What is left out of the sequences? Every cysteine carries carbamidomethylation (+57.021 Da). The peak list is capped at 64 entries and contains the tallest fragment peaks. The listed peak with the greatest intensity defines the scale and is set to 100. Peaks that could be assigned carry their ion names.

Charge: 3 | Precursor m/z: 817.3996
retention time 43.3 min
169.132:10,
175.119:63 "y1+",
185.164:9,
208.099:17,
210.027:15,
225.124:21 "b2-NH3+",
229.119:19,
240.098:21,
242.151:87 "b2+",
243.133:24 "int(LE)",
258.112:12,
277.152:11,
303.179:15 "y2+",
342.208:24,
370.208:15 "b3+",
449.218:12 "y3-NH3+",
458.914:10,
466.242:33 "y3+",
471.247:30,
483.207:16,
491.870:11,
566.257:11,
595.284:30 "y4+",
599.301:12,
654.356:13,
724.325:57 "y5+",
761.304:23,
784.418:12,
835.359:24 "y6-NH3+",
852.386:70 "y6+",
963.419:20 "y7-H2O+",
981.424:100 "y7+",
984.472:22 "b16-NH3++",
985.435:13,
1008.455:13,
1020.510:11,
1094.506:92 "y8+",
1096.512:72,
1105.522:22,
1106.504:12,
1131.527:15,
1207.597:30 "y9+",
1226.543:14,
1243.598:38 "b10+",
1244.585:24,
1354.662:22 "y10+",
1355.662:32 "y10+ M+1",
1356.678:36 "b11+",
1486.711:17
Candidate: LQQLFN[-17.0265]HTMFILEQEEYQR - moderate, 70%
Observed mass: 2449.177 Da

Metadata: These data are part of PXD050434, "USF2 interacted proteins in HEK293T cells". The specimen is from Homo sapiens. The sample: strain: HEK293T; material: cells; genotype: overexpression of GFP-USF2; treatment: GFP-Trap pull-down (bait GFP-USF2); extract: GFP-Trap eluate. Proteolysis was carried out with trypsin. Instrument used: Orbitrap Exploris 240. Fragmentation used: HCD.